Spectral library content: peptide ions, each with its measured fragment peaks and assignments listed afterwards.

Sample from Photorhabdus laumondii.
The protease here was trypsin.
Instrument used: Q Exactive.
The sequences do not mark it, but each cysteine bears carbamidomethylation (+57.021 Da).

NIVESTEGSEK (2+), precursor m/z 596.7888
84.08/6 <imm(K-NH3)>;86.10/19 <imm(L/I)>;87.06/3 <a1>;88.04/8;102.06/2 <imm(E)>;110.07/25;120.08/18;129.10/7 <y1-H2O>;130.09/3 <y1-NH3>;136.08/1;
141.10/5;147.11/7 <y1>;155.12/8;156.08/2;175.12/2;183.11/10;185.17/3 <int. IV-CO>;191.12/5;200.14/100 <a2>;201.12/3 <int. VE-CO>;
213.16/2 <int. IV>;219.11/2;228.13/38 <b2>;229.12/3 <int. VE>;258.15/1 <y2-H2O>;266.16/3;276.16/1 <y2>;284.17/6;327.20/8 <b3>;363.19/3 <y3>;
369.26/1;402.20/1 <y4-H2O>;420.21/9 <y4>;454.28/1;480.26/2;509.31/1;523.30/3;532.31/6;544.76/2;549.25/4 <y5>;
579.76/1;587.35/6;650.30/5 <y6>;737.33/16 <y7>;738.32/4 <y7 isotope>;738.45/3;766.35/1;767.35/2;809.47/3;820.36/1;
848.36/6 <y8-H2O>;866.37/28 <y8>;879.54/1;880.55/4;907.54/4;908.54/13;929.41/2;947.44/3 <y9-H2O>;965.44/52 <y9>;975.42/1;
1045.60/2;1068.44/1;1088.51/4;1155.47/1
Confidence in the match: 0.99

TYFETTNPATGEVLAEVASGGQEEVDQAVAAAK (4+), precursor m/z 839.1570
237.12/64 <a2>;265.12/43 <b2>;277.12/10 <int. FE>;278.11/8;288.12/11 <int. TGE>;289.19/32 <y3>;300.16/15 <int. AEV>;314.17/16 <int. LAE>;330.14/10 <int. SGGQ>;360.22/68 <y4>;
371.19/8 <int. AEVA>;377.18/12;401.17/8;412.19/14 <b3>;413.24/8 <int. EVLA>;456.21/15 <int. PATGE>;459.29/26 <y5>;530.33/29 <y6>;541.23/16 <b4>;555.28/13 <int. PATGEV>;
583.26/11;593.26/8;624.27/8 <b5-H2O>;642.27/10 <b5>;656.79/9;658.39/24 <y7>;668.36/11;700.34/8;706.32/15;707.31/11;
725.31/11 <b6-H2O>;730.35/10 <y15++>;739.40/10;743.32/9 <b6>;757.37/8;758.33/10;762.87/12;765.88/13 <y16++>;773.42/100 <y8>;798.38/9;
799.43/8;821.34/10;822.33/11;857.37/40 <b7>;868.44/17;872.49/62 <y9>;967.51/9;1001.53/53 <y10>;1025.46/10 <b9>;1075.59/8;
1076.59/20;1112.56/8 <y11-H2O>;1126.51/10 <b10>;1130.57/48 <y11>;1147.53/8;1258.63/9 <y12>;1295.56/9;1312.57/29 <b12>;1315.64/19 <y13>;1372.67/26 <y14>;
1394.63/8;1411.64/21 <b13>;1459.70/31 <y15>;1530.74/21 <y16>
Confidence in the match: 0.99

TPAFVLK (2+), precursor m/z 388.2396
56.05/5;60.05/3;70.07/53 <imm(P)>;72.08/11 <imm(V)>;74.06/49 <a1>;84.05/16;84.08/10 <imm(K-NH3)>;86.10/26 <imm(L/I)>;101.07/2;102.06/2;
104.05/2;110.07/3;113.07/2;120.08/26 <imm(F)>;127.09/5;129.10/21 <y1-H2O>;130.09/16 <y1-NH3>;141.10/8 <int. PA-CO>;147.11/31 <y1>;153.10/5;
155.08/3;169.10/11 <int. PA>;171.11/22 <a2>;173.13/7;175.09/3;175.12/6;177.10/4;181.10/3 <b2-H2O>;185.17/2;187.14/2;
191.12/3 <int. AF-CO>;199.11/10 <b2>;201.12/3;202.13/3;219.11/6 <int. AF>;227.14/2;234.12/5;242.19/2 <y2-H2O>;247.14/4 <int. FV>;252.13/2 <b3-H2O>;
254.15/2;260.20/18 <y2>;270.14/3 <b3>;273.16/2;274.19/2;316.17/12 <int. PAF>;318.18/10 <int. AFV>;337.72/100 <y6++>;357.22/2;359.27/8 <y3>;
379.24/2 <parent-H2O++>;415.23/14 <int. PAFV>;417.21/3 <b4>;488.33/3 <y4-H2O>;498.27/2 <b5-H2O>;500.33/2;506.33/14 <y4>;513.34/4;522.31/2;528.32/4 <int. PAFVL>;
573.30/3;577.37/31 <y5>;669.45/3;674.42/16 <y6>
Confidence in the match: 0.99

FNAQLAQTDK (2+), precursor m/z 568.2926
84.05/4 <imm(Q-NH3)>;84.08/5 <imm(K-NH3)>;86.10/7 <imm(L/I)>;101.07/8 <imm(Q)>;120.08/100 <imm(F)>;128.11/14;129.10/10 <y1-H2O>;130.09/6 <y1-NH3>;138.09/3;147.11/12 <y1>;
155.12/4;161.09/6;165.10/3;173.13/43;175.09/3;183.11/9;186.09/5 <int. NA>;189.09/4;200.10/9 <int. AQ>;201.12/26;
217.10/19;226.12/12;234.12/8 <a2>;245.09/14 <b2-NH3>;258.15/4;262.12/40 <b2>;262.14/4 <y2>;270.14/6;288.13/4;313.19/5 <int. AQL>;
314.15/4 <int. NAQ>;316.13/4 <b3-NH3>;333.16/21 <b3>;337.19/3;350.18/4;354.22/3;363.19/16 <y3>;372.22/66;393.21/3 <y7-H2O++>;414.20/3;
444.19/6 <b4-NH3>;448.24/4;458.73/4;461.21/4 <b4>;473.24/3 <y4-H2O>;474.22/5 <y4-NH3>;491.25/10 <y4>;500.25/6;503.26/10;562.28/27 <y5>;
648.36/5;675.37/32 <y6>;703.38/6;777.39/3;786.40/9 <y7-NH3>;790.41/5;803.43/11 <y7>;847.43/11;874.46/33;934.47/33;
971.48/3;988.51/8 <y9>;999.47/4;1035.52/8
Confidence in the match: 0.99

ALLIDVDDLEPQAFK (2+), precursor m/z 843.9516
120.08/4 <imm(F)>;129.10/8 <y1-H2O>;130.09/4 <y1-NH3>;147.11/7 <y1>;157.13/32 <a2>;183.15/8;185.13/84 <b2>;187.11/3;199.18/24 <int. LL-CO>;201.12/4 <int. ID-CO>;
211.14/4;217.13/6;226.12/8 <int. PQ>;227.10/4 <int. EP>;227.18/13 <int. LL>;229.12/6 <int. ID>;245.13/8;253.19/15;261.09/4;276.15/4;
286.14/3;294.18/9 <y2>;295.14/5;297.16/14 <int. PQA>;298.21/86 <b3>;300.16/3;313.15/8;341.18/5;342.20/20 <int. LID>;356.15/4;
365.22/12 <y3>;383.30/6 <a4>;399.22/10;411.30/6 <b4>;413.23/6;416.23/3;426.24/5;440.25/3;444.22/8 <int. PQAF>;445.15/4 <int. DVDD>;
502.25/22;509.27/6;512.31/10;518.23/4;526.32/7 <b5>;558.24/5;572.33/3;590.33/100 <y5>;687.28/5;701.37/7 <y6-H2O>;
719.37/15 <y6>;730.35/17;832.46/14 <y7>;907.39/6;930.46/3 <y8-NH3>;935.96/5;947.49/16 <y8>;1035.45/9;1062.51/47 <y9>;1161.58/23 <y10>;
1276.61/66 <y11>;1389.69/26 <y12>;1392.66/6;1502.78/6 <y13>
Confidence in the match: 0.99

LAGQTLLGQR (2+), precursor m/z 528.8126
75.06/3;84.05/3 <imm(Q-NH3)>;84.08/1;86.10/100 <imm(L/I)>;101.07/8 <imm(Q)>;110.07/1;120.08/2;129.07/4 <int. AG>;129.10/2;136.08/2;
146.09/1;147.11/2;157.13/49 <a2>;158.09/2 <y1-NH3>;169.06/4;175.12/10 <y1>;185.13/41 <b2>;185.16/2;186.09/10 <int. GQ>;187.15/2 <int. TL-CO>;
199.18/2 <int. LL-CO>;215.14/2 <int. TL>;227.18/3 <int. LL>;242.15/5 <b3>;257.12/6 <int. AGQ>;259.18/9;269.13/3 <int. GQT-H2O>;287.13/2 <int. GQT>;303.18/3 <y2>;308.16/2;
319.16/2;340.16/2;342.22/2 <a4>;343.17/2 <y3-NH3>;358.17/2 <int. AGQT>;360.20/29 <y3>;370.21/4 <b4>;382.21/2;393.14/1;399.24/5 <y7-H2O++>;
400.22/1 <int. GQTL>;419.23/4;427.75/4 <y8-H2O++>;436.22/1;453.25/3 <b5-H2O>;456.26/2 <y4-NH3>;463.27/3 <y9-H2O++>;471.26/2 <b5>;473.28/28 <y4>;477.26/3;
520.30/1 <parent-NH3++>;551.32/1;566.33/1 <b6-H2O>;584.34/1 <b6>;586.37/22 <y5>;687.42/43 <y6>;798.44/1 <y7-NH3>;815.47/7 <y7>;854.49/3 <y8-H2O>;855.47/6 <y8-NH3>;
872.50/57 <y8>;925.53/1 <y9-H2O>;926.50/2 <y9-NH3>;943.54/21
Confidence in the match: 0.99